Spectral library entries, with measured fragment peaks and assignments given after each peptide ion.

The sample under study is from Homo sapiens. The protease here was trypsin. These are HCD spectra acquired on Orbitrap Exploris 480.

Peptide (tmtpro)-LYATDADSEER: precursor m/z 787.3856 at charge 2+
110.071 10
112.050 12
112.087 8 (imm(R-17))
114.055 16
115.086 4
116.070 8
136.062 34
136.076 4 (imm(Y))
138.055 4
145.060 4
147.076 5
152.056 36
156.051 3
158.092 16 (y1-17)
159.076 4
173.149 6
175.119 75 (y1)
181.060 9
199.071 9
210.087 5
217.082 12
218.059 9
230.161 3
230.170 35
235.108 4
238.082 4
241.082 3
243.097 18
244.074 4
248.194 4
256.092 8
260.124 9
269.124 7
272.070 6
286.150 4 (y2-18)
287.135 13 (y2-17)
288.118 3 (internal ATD)
289.096 11
304.161 49 (y2)
305.214 31 (tag ion)
312.049 9
312.119 20
329.091 12
347.101 5
369.140 39
388.287 7
390.303 25 (a1)
398.166 3
403.145 4 (internal TDAD)
418.298 35 (b1)
433.202 4 (y3)
442.313 9
451.181 4 (internal YATD)
451.319 12
460.149 11
485.197 3
499.828 3
502.224 6 (y4-18)
520.202 3
520.235 100 (y4)
531.187 6
581.360 19 (b2)
599.885 9
618.236 3 (y5-17)
635.263 6 (y5)
652.399 12 (b3)
657.400 4
685.909 4
688.289 5 (y6-18)
706.299 69 (y6)
728.504 9
729.424 3
753.446 6 (b4)
779.928 3
801.453 6
821.325 6 (y7)
868.471 13 (b5)
873.479 5
922.372 5 (y8)
939.508 3 (b6)
993.411 9 (y9)
1043.645 3
1054.536 8 (b7)
1156.472 13 (y10)
1326.579 3
1327.581 4
1344.607 9
1358.616 3
1375.625 3
1399.623 3
1400.623 10
1401.623 18
1416.638 14
1417.640 28
1418.646 73
1419.648 77
1446.645 3
1446.781 3
1447.642 4
1448.643 5
Probability correct: 99%

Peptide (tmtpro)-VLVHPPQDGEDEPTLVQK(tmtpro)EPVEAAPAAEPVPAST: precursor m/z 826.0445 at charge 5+
110.071 12 (imm(H))
120.065 17 (y1)
120.081 9
136.076 9
141.102 58 (internal AP-28)
152.057 5
159.076 6 (internal AS)
169.097 100 (internal AP)
169.133 49 (internal PV-28)
171.076 11
171.113 6 (internal PT-28)
181.097 16 (internal PT-18)
189.087 23 (y2-18)
197.128 28 (internal PV)
199.108 8 (internal PT)
201.087 10 (internal EA)
207.097 27 (y2)
209.092 5 (internal EP-18)
227.102 7 (internal EP)
228.134 7 (internal VQ)
230.170 15
240.134 34 (internal AAP)
242.113 6
256.129 32 (internal PAS)
260.124 5 (y3-18)
272.124 6 (internal EAA)
294.181 5 (internal PVP)
298.140 7 (internal AEP)
305.214 18 (tag ion)
323.171 6 (internal PPQ)
326.171 18 (internal EPV)
339.166 15
341.182 11
357.177 17 (y4-18)
365.218 6 (internal PVPA)
369.177 47 (internal EAAP)
375.187 82 (y4)
377.250 10 (b4^2)
388.288 22
397.208 16 (internal PVEA)
404.283 15 (b1)
438.198 9 (internal PPQD)
451.320 8
466.229 14 (internal PAAEP)
468.245 8 (internal PVEAA)
517.367 15 (b2)
537.302 8
561.368 11 (internal QK(tmtpro))
562.349 13 (internal K(tmtpro)E)
565.298 26 (internal PVEAAP)
571.308 6 (y6)
595.846 27 (b8^2)
609.389 5
616.435 42 (b3)
629.336 5
673.383 5
688.878 16 (b10^2)
690.411 18 (internal QK(tmtpro)E)
706.940 5
723.431 7
725.499 18 (a4)
739.289 16
744.250 13
746.392 44 (b11^2)
753.494 80 (b4)
789.478 12 (internal VQK(tmtpro)E)
796.915 8
801.907 5 (b12-18^2)
810.912 91 (b12^2)
857.132 6
859.435 6 (b13^2)
864.482 14 (b18^3)
868.332 14
886.531 5
887.520 5
887.951 8
898.500 5
900.957 51 (b14-18^2)
907.315 6
907.496 25 (b19^3)
909.962 37 (b14^2)
919.976 6
939.478 6 (y10)
952.508 7
957.499 10 (b15-18^2)
958.489 5
966.505 19 (b15^2)
973.205 6
984.498 12
1015.889 5 (b22^3)
1016.038 10 (b16^2)
1016.546 19 (b16^2 iso1)
1029.590 6
1039.564 6 (b23^3)
1048.421 6
1086.612 5
1100.664 8
1157.648 8
1190.686 5 (b8)
1620.818 5 (b12)
Probability correct: 99%

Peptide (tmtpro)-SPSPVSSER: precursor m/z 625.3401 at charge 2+
110.071 2
112.051 6
112.087 4 (imm(R-17))
113.071 1
115.087 2
116.071 4
121.395 2
121.507 4
121.618 3
121.729 2
136.062 17
136.076 1
152.057 12
156.052 1
157.097 1
157.108 2 (y1-18)
158.092 6 (y1-17)
167.081 1
169.133 7
175.119 41 (y1)
175.156 1
185.092 4
197.128 5
217.082 2
230.170 11
248.194 2
264.134 2
266.150 4 (internal SPV-18)
269.124 3
284.160 6 (internal SPV)
286.103 2 (internal SSE-18)
287.135 3 (y2-17)
304.115 1 (internal SSE)
304.161 4 (y2)
305.214 7 (tag ion)
312.049 5
328.191 1
330.060 2
337.196 2
353.182 2
353.218 3
364.251 7 (a1)
371.192 2 (internal SPVS)
374.167 3 (y3-17)
374.235 1
381.213 6 (internal PSPV)
391.194 3 (y3)
392.246 23 (b1)
443.188 2
451.320 2
461.199 5 (y4-17)
468.245 3 (internal PSPVS)
478.226 4 (y4)
482.223 2
500.235 2 (internal PVSSE)
517.263 2
537.266 1
548.335 2 (a3)
558.321 9 (b3-18)
576.331 19 (b3)
610.333 2
614.315 5
616.332 4 (p-18^2)
639.309 1
657.319 9 (y6-17)
666.309 1
674.347 9 (y6)
744.356 1 (y7-17)
744.458 3 (a5)
761.381 2 (y7)
772.452 5 (b5)
798.401 3
823.397 1
840.420 3 (y8-18)
841.406 6 (y8-17)
858.431 27 (y8)
918.432 1
919.439 2
936.453 2
945.464 5
990.470 1
1002.487 4
1020.508 11
1029.567 1
1032.513 1
1033.515 2
1045.518 2
1057.519 1
1058.509 2
1062.535 4
1063.536 6
1074.529 7
1075.529 15
1076.529 18
1091.537 2
1092.545 57
1093.549 100
1120.540 4
1121.545 6
1124.554 3
Probability correct: 99%

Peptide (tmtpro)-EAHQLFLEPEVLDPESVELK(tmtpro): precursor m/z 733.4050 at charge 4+
110.071 31 (imm(H))
120.081 14 (imm(F))
136.062 5
136.076 10
152.057 9
155.162 10
157.163 12
157.169 13
159.092 4
159.113 10 (internal SV-28)
175.119 8
185.092 5 (internal DP-28)
187.108 5 (internal SV)
195.076 4
197.128 8
199.108 20 (internal EP-28)
201.123 6 (internal EV-28)
213.087 9 (internal DP)
215.139 5 (internal LE-28)
217.082 4 (internal ES)
227.103 48 (internal EP)
229.118 9 (internal EV)
230.170 33
243.134 4 (internal LE)
296.124 32 (internal PES-18)
300.119 6
305.214 16 (tag ion)
314.135 14 (internal PES)
321.680 5 (b3^2)
323.225 6
326.171 17 (internal PEV)
330.194 7
338.134 4
342.129 7 (internal DPE)
371.712 4
385.709 47 (b4^2)
388.288 8
395.193 4
401.726 9
404.283 4
411.151 5
418.298 14
420.241 6
428.254 6
434.257 9 (b1)
442.251 49 (b5^2)
450.235 6
451.320 100 (y1)
501.788 13
505.294 7 (b2)
508.341 26
515.785 48 (b6^2)
521.290 4
522.356 10
547.341 10
554.282 17 (internal PEVLD)
558.331 4
564.404 44 (y2)
565.279 5
572.328 20 (b7^2)
579.379 8
593.394 7
620.304 10
620.357 9
621.424 11
622.852 8
634.373 14
636.849 60 (b8^2)
642.353 19 (b3)
660.425 11
662.371 4
675.438 7 (y3-18)
692.463 17
693.446 30 (y3)
705.452 5
709.421 6
719.427 4
749.897 21 (b10^2)
770.412 15 (b4)
773.509 13
791.411 8
792.516 6 (y4)
799.429 8 (b11^2)
805.547 5
822.504 12
830.440 6
879.546 10 (y5)
883.496 14 (b5)
886.593 7
913.485 8 (b13^2)
928.416 9
1030.564 12 (b6)
1032.642 7
1105.557 5
1143.648 10 (b7)
1272.691 22 (b8)
1280.726 4
1307.850 6
1308.857 11
1309.854 21
Probability correct: 99%